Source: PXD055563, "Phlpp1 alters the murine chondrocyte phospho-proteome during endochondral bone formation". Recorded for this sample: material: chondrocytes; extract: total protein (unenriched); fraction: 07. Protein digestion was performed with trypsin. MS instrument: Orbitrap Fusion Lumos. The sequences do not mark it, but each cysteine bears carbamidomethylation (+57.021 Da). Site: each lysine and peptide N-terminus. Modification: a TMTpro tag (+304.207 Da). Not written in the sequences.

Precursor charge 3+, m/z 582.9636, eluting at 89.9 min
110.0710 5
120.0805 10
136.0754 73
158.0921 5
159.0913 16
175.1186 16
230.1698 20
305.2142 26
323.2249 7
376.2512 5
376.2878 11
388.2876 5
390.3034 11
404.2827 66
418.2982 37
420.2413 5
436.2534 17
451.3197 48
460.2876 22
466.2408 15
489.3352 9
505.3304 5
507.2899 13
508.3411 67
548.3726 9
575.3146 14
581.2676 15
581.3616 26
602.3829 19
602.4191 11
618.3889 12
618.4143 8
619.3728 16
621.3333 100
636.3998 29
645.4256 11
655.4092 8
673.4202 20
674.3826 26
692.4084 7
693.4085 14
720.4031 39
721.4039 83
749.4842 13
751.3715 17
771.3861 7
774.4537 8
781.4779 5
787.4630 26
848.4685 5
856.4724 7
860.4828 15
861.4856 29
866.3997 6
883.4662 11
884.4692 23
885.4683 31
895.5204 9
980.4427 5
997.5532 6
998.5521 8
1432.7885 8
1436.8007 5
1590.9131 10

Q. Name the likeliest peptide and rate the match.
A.
* IYWNDGLDQYR	0.99

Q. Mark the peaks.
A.
175.12 y1
466.24 y3
581.27 y4
751.37 y6
866.40 y7
980.44 y8
418.30 b1
581.36 b2
158.09 y1-17
390.30 a1
136.08 Imm-Y
159.09 Imm-W
305.21 cleaved tag